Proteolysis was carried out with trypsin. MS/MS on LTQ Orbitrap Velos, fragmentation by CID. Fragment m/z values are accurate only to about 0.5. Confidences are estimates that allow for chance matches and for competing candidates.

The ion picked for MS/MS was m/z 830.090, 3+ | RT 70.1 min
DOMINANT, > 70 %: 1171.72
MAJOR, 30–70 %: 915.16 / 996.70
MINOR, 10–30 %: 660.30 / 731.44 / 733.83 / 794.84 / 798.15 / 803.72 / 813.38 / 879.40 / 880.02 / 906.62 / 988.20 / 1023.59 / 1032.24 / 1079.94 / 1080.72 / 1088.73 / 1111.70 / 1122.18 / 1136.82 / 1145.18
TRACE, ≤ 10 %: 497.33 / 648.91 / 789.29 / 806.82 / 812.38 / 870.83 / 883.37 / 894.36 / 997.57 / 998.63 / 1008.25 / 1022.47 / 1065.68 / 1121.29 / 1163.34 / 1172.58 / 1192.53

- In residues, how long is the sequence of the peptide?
  22 residues long.

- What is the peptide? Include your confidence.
    AQLLAYAYQGLNANNM[+15.9949]VYDLVK [0.99]

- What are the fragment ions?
  b5 = 497.33, y11^2+ = 648.91, b6 = 660.30, b7 = 731.44, y13^2+ = 733.83, y14^2+ = 798.15, b15^2+ = 803.72, y15^2+ = 879.40, y7 = 883.37, b8 = 894.36, y16^2+ = 915.16, y17^2+ = 996.70, b18^2+ = 1008.25, b9 = 1022.47, y18^2+ = 1032.24, b19^2+ = 1065.68, y19^2+ = 1088.73, y9 = 1111.70, b20^2+ = 1122.18, y20^2+ = 1145.18, b21^2+ = 1171.72, b11 = 1192.53

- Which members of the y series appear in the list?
  y7, y9, y11, y13, y14, y15, y16, y17, y18, y19 and y20.